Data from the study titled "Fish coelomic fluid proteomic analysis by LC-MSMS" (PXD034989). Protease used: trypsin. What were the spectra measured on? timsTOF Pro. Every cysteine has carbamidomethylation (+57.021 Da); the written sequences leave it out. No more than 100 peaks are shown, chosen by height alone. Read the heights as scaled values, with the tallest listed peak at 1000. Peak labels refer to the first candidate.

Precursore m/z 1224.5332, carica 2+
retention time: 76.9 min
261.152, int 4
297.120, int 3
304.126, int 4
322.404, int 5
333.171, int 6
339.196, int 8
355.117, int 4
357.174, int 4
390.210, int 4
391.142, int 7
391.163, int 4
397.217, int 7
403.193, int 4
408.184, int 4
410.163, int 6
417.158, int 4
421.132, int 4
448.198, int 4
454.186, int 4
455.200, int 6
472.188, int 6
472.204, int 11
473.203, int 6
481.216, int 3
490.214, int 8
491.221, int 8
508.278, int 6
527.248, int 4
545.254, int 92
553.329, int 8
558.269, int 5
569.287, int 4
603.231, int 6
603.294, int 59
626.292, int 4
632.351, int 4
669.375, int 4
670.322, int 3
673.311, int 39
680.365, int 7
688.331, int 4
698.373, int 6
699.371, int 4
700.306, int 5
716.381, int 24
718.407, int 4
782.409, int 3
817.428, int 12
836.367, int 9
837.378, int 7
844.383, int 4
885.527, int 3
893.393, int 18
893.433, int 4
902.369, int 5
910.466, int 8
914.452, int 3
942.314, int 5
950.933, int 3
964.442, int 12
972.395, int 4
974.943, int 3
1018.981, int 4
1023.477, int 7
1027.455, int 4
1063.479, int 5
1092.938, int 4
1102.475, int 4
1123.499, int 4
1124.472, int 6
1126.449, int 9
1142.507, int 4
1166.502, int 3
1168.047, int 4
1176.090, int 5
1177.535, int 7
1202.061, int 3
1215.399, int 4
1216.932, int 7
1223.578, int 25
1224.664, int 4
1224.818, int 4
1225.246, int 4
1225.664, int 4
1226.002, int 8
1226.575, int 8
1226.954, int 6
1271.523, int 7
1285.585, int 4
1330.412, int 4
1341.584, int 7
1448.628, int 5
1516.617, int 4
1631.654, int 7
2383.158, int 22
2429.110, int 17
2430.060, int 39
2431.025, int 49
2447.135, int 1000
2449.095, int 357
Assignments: 333.17: y3; 391.14: b4; 448.20: y4; 472.20: b5-H2O; 490.21: b5; 527.25: y5-H2O; 545.25: y5; 603.29: b6; 673.31: y6; 698.37: b7-H2O; 699.37: b7-H2O isotope; 716.38: b7; 817.43: b8; 836.37: y7; 893.39: y8; 914.45: b9-H2O; 964.44: y9; 1123.50: y20++; 1124.47: y10; 1177.54: b11; 1271.52: y11; 1516.62: y13; 1631.65: y14
Possible sequences:
#1 DSTSVIITDNMFCAGYQPDDAK (strong)
PTMs: only the fixed ones | Formula: C103H158N26O39S2 | Monoisotopic mass: 2447.0621 Da | Mass error: -4.2 ppm | Intensity explained: 16% | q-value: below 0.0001 | Precursor neutral mass: 2447.052 Da | Order not shown by the fragments: D1-S2, T3-S4, N10-M11, D20-K22